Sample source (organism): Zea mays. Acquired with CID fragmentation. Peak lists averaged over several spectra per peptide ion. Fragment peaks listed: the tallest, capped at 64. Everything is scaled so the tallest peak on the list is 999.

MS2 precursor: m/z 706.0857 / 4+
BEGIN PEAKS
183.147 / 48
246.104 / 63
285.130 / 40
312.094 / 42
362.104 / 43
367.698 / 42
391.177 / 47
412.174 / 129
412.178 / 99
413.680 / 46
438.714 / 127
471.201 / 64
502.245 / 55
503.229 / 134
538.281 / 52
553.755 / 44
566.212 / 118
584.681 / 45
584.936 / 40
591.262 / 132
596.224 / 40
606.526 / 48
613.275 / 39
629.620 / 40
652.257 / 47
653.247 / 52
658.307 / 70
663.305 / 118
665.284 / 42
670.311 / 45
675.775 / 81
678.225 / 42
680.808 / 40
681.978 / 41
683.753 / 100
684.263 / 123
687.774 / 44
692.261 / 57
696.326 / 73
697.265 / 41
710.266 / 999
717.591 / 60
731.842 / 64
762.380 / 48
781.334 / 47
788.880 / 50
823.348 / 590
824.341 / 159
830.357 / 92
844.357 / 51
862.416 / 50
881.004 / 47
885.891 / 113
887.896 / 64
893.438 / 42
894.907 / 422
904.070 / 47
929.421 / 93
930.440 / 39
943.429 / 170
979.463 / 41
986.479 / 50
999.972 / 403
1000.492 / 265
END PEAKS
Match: LPGHNGSVNETAFHPTEPIIGSC[Carbamidomethyl]GSDK 90%
Formula: C120H185N35O42S | Monoisotopic mass: 2820.3137 Da | Matched intensity: 59% | Bond coverage: 12 of 26 | Order not fixed by the main ion series: L1-S7, A12-H14, P15-E17, C23-K27
Fragment annotation:
a2	183.15
FH internal	285.13
GSC[Carbamidomethyl]G internal	362.10
y8++	412.18
b9++	438.71
b10++	503.23
PTEPI internal	538.28
b11++	553.76
y5	566.21
y6	653.25
b7	663.31
y13++	680.81
y7-H2O	692.26
y7	710.27
b8	762.38
y8	823.35
y8 isotope	824.34
b17-H2O++	885.89
b17++	894.91
b18++	943.43
b19++	999.97